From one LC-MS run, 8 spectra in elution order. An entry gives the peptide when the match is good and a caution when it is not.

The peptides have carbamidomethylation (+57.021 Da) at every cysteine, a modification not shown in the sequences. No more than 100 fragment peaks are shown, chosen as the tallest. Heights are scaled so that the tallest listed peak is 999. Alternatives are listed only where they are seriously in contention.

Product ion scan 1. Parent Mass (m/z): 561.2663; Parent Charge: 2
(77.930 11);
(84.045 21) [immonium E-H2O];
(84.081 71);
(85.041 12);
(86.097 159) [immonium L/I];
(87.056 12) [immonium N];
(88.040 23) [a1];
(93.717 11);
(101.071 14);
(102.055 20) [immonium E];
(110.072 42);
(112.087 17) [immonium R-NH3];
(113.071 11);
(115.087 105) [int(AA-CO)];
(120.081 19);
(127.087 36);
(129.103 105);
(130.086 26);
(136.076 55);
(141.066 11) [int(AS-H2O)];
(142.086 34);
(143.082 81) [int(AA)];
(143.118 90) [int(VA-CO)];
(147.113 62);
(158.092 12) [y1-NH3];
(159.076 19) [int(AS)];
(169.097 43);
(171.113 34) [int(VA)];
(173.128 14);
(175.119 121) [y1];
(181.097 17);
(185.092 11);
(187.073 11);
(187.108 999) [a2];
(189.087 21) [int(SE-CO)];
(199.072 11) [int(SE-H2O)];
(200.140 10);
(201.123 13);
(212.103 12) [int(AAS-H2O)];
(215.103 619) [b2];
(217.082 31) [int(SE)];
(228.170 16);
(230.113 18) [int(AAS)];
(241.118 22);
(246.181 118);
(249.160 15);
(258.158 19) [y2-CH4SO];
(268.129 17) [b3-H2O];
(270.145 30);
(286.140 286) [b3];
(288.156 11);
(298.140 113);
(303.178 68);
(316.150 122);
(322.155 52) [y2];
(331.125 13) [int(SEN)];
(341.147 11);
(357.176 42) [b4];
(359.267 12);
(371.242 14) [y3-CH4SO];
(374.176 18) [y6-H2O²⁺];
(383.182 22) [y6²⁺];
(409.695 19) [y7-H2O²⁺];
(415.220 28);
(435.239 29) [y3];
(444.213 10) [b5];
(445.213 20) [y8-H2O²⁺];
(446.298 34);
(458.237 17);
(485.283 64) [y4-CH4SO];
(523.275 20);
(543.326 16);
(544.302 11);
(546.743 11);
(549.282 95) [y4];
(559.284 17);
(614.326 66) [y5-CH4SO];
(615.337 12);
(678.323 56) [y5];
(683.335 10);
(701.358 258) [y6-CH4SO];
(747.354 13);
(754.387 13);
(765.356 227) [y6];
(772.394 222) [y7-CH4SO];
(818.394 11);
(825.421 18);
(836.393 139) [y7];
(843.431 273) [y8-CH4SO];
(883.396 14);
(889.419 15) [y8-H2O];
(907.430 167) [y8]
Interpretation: DVAASENIM(+15.99)R (confident, 99%)
Precursor error: -0.2 ppm; Bond coverage: 8 of 9

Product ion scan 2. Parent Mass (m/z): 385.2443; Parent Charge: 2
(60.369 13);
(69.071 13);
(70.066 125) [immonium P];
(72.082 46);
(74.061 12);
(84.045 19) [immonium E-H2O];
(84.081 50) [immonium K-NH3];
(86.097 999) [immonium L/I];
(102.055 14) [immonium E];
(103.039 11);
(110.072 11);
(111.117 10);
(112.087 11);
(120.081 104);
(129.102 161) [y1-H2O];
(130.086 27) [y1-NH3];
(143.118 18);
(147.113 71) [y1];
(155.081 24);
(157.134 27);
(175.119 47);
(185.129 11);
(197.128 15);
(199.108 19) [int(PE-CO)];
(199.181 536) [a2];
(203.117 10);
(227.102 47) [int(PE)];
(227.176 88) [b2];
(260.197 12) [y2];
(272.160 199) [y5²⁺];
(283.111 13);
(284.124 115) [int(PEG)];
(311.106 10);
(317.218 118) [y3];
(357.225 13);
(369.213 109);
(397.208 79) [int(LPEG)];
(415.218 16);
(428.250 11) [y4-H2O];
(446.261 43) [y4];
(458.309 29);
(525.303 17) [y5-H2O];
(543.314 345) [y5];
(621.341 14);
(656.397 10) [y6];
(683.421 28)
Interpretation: LLPEGIK (leaning, 70%); alternatively IIPEGIK (doubtful, 30%)
I/L variants: identical fragment masses.

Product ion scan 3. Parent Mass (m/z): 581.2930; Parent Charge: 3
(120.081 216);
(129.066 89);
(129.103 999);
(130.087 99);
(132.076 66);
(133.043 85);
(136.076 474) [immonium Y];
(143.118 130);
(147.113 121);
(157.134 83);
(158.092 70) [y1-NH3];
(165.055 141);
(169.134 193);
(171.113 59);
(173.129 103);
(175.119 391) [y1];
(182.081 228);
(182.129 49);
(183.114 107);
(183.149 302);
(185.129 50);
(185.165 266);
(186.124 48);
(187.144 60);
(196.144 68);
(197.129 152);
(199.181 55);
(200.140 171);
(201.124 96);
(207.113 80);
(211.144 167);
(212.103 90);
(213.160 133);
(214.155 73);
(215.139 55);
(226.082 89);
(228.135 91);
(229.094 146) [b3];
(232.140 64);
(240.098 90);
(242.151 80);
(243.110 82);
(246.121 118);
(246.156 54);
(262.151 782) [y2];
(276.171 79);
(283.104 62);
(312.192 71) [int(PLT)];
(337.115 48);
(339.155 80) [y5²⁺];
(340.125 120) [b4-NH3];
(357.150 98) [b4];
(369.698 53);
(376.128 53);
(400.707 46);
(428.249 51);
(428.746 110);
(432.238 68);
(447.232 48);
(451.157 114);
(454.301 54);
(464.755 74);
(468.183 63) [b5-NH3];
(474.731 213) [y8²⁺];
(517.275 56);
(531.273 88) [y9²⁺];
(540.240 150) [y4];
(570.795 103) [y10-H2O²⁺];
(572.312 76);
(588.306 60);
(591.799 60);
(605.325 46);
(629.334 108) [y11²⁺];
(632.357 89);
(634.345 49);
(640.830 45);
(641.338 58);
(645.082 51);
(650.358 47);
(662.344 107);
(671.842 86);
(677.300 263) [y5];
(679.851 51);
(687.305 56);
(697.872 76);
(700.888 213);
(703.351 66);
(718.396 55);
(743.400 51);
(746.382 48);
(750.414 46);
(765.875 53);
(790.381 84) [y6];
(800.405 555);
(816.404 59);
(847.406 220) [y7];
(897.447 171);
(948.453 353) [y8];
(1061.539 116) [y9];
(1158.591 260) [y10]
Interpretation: GGNQQVPLTGLHYDSR (confident, 99%)
Precursor error: +1.6 ppm; Bond coverage: 12 of 15

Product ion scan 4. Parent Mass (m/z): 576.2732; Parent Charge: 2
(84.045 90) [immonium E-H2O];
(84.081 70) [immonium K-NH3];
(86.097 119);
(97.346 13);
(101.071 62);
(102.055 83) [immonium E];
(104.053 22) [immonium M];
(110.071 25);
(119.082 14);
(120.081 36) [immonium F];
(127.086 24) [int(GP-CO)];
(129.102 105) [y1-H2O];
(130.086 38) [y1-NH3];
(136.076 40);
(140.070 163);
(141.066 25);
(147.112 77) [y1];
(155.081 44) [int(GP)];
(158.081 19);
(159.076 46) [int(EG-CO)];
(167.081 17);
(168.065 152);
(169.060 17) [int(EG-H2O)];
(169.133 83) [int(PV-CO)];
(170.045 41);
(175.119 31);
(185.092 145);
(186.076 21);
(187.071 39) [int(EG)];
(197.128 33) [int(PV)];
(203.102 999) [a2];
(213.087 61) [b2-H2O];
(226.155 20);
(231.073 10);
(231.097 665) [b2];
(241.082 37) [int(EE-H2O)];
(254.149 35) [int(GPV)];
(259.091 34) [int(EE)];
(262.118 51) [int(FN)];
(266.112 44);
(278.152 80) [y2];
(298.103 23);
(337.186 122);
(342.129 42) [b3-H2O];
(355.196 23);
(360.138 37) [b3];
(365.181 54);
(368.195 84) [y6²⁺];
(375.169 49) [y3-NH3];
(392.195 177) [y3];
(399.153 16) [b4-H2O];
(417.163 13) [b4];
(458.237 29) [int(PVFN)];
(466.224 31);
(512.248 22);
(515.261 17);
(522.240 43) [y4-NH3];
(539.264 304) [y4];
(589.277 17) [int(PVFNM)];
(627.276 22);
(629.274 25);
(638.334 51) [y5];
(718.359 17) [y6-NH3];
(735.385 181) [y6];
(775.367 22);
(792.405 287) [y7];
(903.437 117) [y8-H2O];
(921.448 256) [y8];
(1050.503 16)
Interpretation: TEEGPVFNMK (confident, 99%)
Precursor error: -0.9 ppm; Bond coverage: 8 of 9

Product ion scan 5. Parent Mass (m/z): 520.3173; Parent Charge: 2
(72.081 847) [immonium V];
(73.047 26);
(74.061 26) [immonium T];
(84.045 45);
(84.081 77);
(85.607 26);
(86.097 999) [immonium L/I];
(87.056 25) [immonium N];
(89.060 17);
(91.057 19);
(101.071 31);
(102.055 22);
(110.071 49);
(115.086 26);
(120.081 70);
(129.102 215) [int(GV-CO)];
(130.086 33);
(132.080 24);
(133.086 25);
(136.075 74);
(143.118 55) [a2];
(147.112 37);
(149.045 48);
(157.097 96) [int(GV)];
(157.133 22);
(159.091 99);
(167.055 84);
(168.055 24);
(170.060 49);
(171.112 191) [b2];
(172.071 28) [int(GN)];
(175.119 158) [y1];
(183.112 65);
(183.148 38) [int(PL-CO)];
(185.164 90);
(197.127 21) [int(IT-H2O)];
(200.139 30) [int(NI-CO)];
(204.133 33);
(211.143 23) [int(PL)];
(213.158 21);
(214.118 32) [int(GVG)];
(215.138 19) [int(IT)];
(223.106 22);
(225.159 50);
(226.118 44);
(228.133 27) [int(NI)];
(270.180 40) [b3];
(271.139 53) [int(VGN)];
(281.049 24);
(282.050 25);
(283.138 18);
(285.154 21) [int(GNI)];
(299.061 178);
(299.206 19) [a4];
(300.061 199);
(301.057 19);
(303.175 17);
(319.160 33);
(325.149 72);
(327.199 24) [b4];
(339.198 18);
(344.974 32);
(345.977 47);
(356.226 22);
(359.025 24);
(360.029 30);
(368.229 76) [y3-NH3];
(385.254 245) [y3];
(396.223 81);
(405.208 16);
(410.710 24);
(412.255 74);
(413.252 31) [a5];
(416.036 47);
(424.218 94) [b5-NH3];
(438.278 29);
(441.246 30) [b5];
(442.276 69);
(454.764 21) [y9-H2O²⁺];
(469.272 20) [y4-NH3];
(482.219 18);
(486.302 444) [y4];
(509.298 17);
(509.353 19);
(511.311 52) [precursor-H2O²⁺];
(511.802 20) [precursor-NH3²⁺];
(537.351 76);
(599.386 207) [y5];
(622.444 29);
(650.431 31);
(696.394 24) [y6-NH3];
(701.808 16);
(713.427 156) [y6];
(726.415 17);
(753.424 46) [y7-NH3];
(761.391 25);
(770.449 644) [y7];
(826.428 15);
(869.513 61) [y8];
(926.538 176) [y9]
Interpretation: LGVGNITPLR (confident, 99%)
Precursor error: +1.4 ppm; Bond coverage: 8 of 9

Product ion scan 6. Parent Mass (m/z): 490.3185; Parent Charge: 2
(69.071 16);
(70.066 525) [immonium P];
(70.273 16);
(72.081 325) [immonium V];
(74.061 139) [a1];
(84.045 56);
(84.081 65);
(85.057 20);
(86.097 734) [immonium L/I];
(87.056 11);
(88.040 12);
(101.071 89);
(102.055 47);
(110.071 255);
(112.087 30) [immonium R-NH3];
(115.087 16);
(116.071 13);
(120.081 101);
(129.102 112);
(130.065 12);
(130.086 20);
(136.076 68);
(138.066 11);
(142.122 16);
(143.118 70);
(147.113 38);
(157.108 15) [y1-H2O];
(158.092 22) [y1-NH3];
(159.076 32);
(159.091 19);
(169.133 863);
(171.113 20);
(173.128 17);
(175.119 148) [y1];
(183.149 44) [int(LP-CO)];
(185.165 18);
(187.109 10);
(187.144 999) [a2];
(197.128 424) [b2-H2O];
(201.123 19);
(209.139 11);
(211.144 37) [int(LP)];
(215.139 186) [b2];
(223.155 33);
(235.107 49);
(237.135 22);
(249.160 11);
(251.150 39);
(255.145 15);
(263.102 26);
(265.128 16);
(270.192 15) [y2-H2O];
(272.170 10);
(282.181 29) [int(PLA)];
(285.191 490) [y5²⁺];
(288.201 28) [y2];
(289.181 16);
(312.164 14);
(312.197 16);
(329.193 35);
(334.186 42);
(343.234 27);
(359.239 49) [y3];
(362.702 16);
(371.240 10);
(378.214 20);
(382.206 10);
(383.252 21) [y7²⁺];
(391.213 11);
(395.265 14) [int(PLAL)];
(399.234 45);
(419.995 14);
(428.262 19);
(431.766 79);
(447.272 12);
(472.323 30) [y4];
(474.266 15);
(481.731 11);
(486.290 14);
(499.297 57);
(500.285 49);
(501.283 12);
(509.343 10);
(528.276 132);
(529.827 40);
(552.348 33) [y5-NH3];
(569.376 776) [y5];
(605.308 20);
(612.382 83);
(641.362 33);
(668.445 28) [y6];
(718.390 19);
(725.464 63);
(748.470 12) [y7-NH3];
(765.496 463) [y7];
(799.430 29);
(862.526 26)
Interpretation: TLPVPLALR (confident, 99%)
Precursor error: -0.2 ppm; Bond coverage: 7 of 8

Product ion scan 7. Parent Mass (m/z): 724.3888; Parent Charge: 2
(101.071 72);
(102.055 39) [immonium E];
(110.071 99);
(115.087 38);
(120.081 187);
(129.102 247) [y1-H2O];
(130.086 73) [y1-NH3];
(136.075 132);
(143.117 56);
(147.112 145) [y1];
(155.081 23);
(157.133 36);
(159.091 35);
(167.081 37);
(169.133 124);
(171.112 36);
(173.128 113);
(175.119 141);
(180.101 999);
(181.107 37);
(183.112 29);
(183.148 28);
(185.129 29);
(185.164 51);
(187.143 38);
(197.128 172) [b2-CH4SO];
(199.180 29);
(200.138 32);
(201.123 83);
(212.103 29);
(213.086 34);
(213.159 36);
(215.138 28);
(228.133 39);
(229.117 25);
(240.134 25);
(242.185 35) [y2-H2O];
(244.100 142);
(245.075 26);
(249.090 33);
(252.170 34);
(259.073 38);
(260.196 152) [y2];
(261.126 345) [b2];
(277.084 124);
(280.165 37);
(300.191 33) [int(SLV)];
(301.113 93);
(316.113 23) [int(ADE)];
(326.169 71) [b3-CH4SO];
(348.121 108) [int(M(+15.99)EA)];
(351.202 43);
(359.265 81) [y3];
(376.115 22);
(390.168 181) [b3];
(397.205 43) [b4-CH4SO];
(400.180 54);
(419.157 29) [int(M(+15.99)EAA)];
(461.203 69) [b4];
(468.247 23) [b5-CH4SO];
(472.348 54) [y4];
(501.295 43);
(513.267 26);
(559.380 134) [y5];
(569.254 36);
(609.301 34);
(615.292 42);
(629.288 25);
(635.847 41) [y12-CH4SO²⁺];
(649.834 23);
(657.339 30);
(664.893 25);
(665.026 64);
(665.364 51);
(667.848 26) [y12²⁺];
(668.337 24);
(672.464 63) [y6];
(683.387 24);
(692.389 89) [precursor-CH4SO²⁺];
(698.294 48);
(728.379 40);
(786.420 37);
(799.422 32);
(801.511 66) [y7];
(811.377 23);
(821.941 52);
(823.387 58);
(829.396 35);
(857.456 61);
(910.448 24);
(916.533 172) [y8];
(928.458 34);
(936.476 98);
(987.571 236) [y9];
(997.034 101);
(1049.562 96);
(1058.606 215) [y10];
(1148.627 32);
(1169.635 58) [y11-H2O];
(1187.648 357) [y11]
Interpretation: LM(+15.99)EAADEISLVLK (confident, 99%)
Precursor error: -0.6 ppm; Bond coverage: 12 of 12; From protein: AAA+ ATPase domain-containing protein (Moth_0638, Q2RKS3); Protein's organism: Moorella thermoacetica

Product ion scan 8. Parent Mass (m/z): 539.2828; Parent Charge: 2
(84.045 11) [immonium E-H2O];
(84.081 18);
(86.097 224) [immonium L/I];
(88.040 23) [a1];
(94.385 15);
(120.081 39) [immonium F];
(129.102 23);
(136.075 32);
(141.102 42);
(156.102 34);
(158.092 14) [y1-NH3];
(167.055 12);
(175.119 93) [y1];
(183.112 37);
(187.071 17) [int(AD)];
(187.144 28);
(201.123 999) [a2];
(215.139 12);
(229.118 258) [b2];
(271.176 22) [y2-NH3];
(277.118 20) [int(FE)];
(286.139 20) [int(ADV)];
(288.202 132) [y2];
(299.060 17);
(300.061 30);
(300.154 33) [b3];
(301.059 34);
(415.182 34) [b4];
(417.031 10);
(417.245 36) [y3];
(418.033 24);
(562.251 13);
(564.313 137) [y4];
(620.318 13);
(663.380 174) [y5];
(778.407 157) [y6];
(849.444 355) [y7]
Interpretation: DIADVFEIR (confident, 99%)
Precursor error: +0.8 ppm; Bond coverage: 7 of 8

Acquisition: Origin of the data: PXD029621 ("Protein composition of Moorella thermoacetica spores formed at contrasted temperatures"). Source organism: Moorella thermoacetica ATCC 39073. Sample conditions: strain: ATCC 39073; material: spores; treatment: sporulation at 55 °C; medium: meat liver agar; extract: total spore protein extract. The protease used was trypsin. Fragment spectra were generated by HCD and measured on Exactive Plus.